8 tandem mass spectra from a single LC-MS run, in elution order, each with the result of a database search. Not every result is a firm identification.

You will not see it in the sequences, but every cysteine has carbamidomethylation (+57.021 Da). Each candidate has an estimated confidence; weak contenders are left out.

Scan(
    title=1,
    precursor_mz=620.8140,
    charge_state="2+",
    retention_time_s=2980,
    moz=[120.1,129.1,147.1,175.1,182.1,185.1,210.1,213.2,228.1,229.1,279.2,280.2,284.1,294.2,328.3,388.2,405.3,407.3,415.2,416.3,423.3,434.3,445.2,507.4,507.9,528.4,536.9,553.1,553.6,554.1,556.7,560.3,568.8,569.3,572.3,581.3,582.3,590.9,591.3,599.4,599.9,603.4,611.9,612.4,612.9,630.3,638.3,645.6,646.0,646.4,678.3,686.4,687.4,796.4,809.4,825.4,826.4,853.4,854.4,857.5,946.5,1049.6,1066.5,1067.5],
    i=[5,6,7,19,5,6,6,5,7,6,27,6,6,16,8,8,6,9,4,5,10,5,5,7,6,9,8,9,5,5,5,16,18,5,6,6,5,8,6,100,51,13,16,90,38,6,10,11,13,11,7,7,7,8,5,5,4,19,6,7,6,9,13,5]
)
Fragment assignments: 796.4 -> y7, 853.4 -> y8, 388.2 -> b3, 445.2 -> b4, 599.4 -> b6, 809.4 -> b8, 415.2 -> y3-NH3, 528.4 -> y4-NH3, 581.3 -> b6-H2O, 678.3 -> b7-H2O, 147.1 -> a1, 175.1 -> y1 or b1, 1049.6 -> y10-NH3 or b10-NH3, 1066.5 -> b10 or y10, 611.9 -> prec-H2O++, 854.4 -> y8 isotope
Candidate peptides:
1. (carb)-MGRGPGPLQER - low, 50%

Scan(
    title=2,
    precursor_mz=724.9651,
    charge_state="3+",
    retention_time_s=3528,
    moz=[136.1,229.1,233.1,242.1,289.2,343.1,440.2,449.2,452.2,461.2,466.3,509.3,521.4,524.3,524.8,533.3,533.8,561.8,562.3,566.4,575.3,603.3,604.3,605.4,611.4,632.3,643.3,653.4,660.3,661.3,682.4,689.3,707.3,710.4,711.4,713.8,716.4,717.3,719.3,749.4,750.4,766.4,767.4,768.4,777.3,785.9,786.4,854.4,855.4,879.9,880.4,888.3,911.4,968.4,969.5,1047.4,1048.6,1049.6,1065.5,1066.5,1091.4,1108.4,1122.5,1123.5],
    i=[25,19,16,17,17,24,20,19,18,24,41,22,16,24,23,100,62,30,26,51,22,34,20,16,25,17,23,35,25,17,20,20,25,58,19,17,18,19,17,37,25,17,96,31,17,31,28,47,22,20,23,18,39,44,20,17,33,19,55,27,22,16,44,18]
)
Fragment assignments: 289.2 -> y3, 452.2 -> y4, 509.3 -> y5, 566.4 -> y6, 653.4 -> y7, 710.4 -> y8, 767.4 -> y9, 854.4 -> y10, 911.4 -> y11, 968.4 -> y12, 1065.5 -> y13, 533.3 -> y13++, 1122.5 -> y14, 561.8 -> y14++, 785.9 -> y19++, 229.1 -> b2, 343.1 -> b4, 440.2 -> b5, 660.3 -> b7, 717.3 -> b8, 888.3 -> b10, 1108.4 -> b12, 575.3 -> a6, 689.3 -> a8, 603.3 -> b6 or b13++, 643.3 -> y15++ or b7-NH3, 719.3 -> prec-H2O+++, 136.1 -> imm(Y), 711.4 -> y8 isotope, 768.4 -> y9 isotope, 855.4 -> y10 isotope, 969.5 -> y12 isotope, 1066.5 -> y13 isotope, 1123.5 -> y14 isotope
Candidate peptides:
1. N(-nh3)MGGPYGGGNYGPGGSGGSGGYGGR - low, 60%
2. NMGGPYGGGN(-nh3)YGPGGSGGSGGYGGR - very low, 10%
Localization is not certain.

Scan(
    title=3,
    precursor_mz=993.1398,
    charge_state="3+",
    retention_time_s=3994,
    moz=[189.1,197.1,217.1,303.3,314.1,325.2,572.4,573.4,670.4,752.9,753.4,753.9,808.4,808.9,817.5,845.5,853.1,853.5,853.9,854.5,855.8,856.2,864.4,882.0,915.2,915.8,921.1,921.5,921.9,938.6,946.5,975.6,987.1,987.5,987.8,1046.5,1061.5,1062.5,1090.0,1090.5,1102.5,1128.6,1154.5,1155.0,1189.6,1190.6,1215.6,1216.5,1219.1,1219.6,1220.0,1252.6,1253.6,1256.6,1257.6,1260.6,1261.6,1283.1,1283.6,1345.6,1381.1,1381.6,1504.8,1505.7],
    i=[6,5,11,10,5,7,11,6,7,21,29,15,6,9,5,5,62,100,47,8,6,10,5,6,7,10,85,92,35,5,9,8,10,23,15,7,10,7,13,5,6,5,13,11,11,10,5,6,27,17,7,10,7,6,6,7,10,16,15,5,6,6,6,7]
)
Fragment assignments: 303.3 -> y2, 572.4 -> y5, 845.5 -> y8, 946.5 -> y9, 1061.5 -> y10, 1261.6 -> y12, 1505.7 -> y14, 753.4 -> y14++, 817.5 -> y15++, 882.0 -> y16++, 938.6 -> y17++, 1046.5 -> y19++, 1090.0 -> y20++, 1155.0 -> y21++, 1219.1 -> y22++, 1283.1 -> y23++, 856.2 -> y23+++, 1381.1 -> y25++, 921.5 -> y25+++, 217.1 -> b2, 314.1 -> b3, 670.4 -> b6, 1102.5 -> b10, 1215.6 -> b11, 808.4 -> y15-H2O++, 189.1 -> a2, 987.5 -> prec-H2O+++, 1062.5 -> y10 isotope
Candidate peptides:
1. SEPVKEESSELEQPFAQ(deam)DTSSVGPDRK - low, 50%
2. SEPVKEESSELEQ(deam)PFAQDTSSVGPDRK - low, 45%
Localization is not certain.

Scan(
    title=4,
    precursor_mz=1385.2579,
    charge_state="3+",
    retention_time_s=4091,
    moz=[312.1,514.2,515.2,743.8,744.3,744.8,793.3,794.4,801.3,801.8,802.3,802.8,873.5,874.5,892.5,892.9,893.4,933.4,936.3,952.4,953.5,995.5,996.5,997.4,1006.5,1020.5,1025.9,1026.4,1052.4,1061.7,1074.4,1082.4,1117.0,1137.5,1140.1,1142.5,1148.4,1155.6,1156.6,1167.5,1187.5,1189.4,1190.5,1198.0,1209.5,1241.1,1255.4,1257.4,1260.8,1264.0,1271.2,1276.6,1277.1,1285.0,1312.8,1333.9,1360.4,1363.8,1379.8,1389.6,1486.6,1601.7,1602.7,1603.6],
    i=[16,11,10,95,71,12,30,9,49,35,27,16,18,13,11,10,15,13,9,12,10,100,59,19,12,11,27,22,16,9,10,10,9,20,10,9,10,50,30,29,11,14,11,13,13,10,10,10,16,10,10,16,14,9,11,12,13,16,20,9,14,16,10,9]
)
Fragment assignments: 933.4 -> y9, 1389.6 -> y13, 1486.6 -> y14, 743.8 -> y14++, 793.3 -> y15++, 1082.4 -> y20++, 995.5 -> b18++, 1285.0 -> b23++, 1333.9 -> b24++, 1026.4 -> b9-H2O, 1601.7 -> b29-H2O++
Candidate peptides:
1. AVSDWIDEQEKGSSEQAESDNM(ox)DVPPEDDSKEGAGEQK at M+1 - very low, 35%
2. AVSDW(ox)IDEQEKGSSEQAESDNMDVPPEDDSKEGAGEQK at M+1 - very low, 25%
Localization is not certain.

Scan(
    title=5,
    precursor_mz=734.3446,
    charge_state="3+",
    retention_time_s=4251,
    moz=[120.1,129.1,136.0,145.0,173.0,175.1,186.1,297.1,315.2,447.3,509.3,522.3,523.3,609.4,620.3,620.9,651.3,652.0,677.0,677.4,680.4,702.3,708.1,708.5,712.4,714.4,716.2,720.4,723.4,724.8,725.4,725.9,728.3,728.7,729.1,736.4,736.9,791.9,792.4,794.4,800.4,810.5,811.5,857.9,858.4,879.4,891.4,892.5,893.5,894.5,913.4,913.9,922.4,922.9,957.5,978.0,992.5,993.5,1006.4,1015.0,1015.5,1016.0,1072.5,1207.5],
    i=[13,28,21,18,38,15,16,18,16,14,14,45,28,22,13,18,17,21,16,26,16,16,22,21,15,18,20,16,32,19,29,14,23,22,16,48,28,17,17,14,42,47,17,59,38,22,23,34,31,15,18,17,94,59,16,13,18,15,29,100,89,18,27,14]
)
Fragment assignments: 175.1 -> y1, 522.3 -> y4, 609.4 -> y5, 723.4 -> y6, 810.5 -> y7, 957.5 -> y8, 1072.5 -> y9, 651.3 -> y11++, 708.1 -> y12++, 736.4 -> y13++, 800.4 -> y14++, 857.9 -> y15++, 922.4 -> y16++, 1015.0 -> y18++, 173.0 -> b1, 792.4 -> y7-H2O, 145.0 -> a1, 702.3 -> a6, 120.1 -> imm(F), 811.5 -> y7 isotope
Candidate peptides:
1. (carb)-EGQEDQGLTKDFSNSPLHR - fairly high, 85%
Precursor mass error: -1.1 ppm
Bond coverage: 14 of 18
From protein: Polypyrimidine tract-binding protein 3 (PTBP3, O95758)
Organism: Homo sapiens

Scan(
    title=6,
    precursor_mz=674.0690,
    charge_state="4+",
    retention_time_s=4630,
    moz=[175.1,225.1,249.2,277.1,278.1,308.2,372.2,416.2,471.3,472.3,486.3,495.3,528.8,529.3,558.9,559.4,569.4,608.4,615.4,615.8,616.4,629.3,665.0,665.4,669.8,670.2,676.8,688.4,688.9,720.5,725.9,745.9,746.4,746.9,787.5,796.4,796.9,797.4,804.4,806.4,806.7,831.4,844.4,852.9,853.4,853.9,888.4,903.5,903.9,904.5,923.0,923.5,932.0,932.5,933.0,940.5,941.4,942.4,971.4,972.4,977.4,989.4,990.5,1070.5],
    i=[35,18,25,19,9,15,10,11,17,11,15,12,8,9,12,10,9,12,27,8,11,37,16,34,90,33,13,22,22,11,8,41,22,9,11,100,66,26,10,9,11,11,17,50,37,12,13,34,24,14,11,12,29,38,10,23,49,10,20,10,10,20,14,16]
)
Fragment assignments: 175.1 -> y1, 615.4 -> y5, 308.2 -> y5++, 558.9 -> y9++, 608.4 -> y10++, 688.4 -> y11++, 745.9 -> y12++, 796.4 -> y13++, 852.9 -> y14++, 903.5 -> y15++, 932.0 -> y16++, 225.1 -> b2, 372.2 -> b3, 629.3 -> b5, 831.4 -> b6, 416.2 -> b6++, 888.4 -> b7, 989.4 -> b8, 495.3 -> b8++, 971.4 -> b8-H2O, 669.8 -> prec-H2O++++, 972.4 -> b8-H2O isotope, 990.5 -> b8 isotope
Candidate peptides:
1. SHFEQW(ox)GTLTDCVVMRDPNTKR - fairly high, 90%
Precursor mass error: -0.6 ppm
Bond coverage: 13 of 21

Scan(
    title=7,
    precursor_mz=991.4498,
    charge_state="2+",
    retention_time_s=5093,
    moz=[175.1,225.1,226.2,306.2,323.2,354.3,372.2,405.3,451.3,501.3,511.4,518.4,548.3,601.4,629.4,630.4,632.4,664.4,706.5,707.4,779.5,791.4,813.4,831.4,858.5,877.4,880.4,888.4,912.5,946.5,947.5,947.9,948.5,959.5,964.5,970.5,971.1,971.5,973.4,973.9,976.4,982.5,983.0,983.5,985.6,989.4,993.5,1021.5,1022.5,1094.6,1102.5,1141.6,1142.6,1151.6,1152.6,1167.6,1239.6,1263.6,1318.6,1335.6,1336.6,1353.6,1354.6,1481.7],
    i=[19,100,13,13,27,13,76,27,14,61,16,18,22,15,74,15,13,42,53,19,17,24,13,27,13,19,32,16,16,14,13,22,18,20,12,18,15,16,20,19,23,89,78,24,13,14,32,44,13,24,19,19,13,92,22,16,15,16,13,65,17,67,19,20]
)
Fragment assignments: 175.1 -> y1, 306.2 -> y2, 405.3 -> y3, 664.4 -> y5, 779.5 -> y6, 880.4 -> y7, 993.5 -> y8, 1094.6 -> y9, 1151.6 -> y10, 1353.6 -> y11, 1481.7 -> y12, 947.9 -> y15++, 225.1 -> b2, 372.2 -> b3, 501.3 -> b4, 629.4 -> b5, 831.4 -> b6, 888.4 -> b7, 989.4 -> b8, 1102.5 -> b9, 1318.6 -> b11, 354.3 -> b3-H2O, 813.4 -> b6-H2O, 601.4 -> a5, 982.5 -> prec-H2O++, 630.4 -> b5 isotope, 1152.6 -> y10 isotope, 1354.6 -> y11 isotope
Candidate peptides:
1. SHFEQW(ox)GTLTDCVVMR - fairly high, 90%
Precursor mass error: +1.4 ppm
Bond coverage: 14 of 15

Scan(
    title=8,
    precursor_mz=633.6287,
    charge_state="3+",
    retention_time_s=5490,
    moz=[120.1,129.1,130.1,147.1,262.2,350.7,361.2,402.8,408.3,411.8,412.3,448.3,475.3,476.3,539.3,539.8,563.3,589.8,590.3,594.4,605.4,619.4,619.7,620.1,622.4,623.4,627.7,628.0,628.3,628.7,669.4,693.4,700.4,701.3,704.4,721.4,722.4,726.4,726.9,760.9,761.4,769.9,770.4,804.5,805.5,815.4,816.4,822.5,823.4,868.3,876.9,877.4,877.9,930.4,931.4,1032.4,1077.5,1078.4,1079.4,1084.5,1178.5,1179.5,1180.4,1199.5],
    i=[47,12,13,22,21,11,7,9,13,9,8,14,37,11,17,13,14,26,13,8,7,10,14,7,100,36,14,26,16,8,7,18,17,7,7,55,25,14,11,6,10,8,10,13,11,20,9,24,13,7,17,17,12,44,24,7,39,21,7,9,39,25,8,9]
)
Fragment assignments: none made
Candidate peptides: unknown

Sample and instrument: Sample: Homo sapiens. Protein cleavage by trypsin. MS2 spectra: HCD, acquired on Orbitrap Fusion Lumos. Fragment m/z values are accurate only to about 0.5.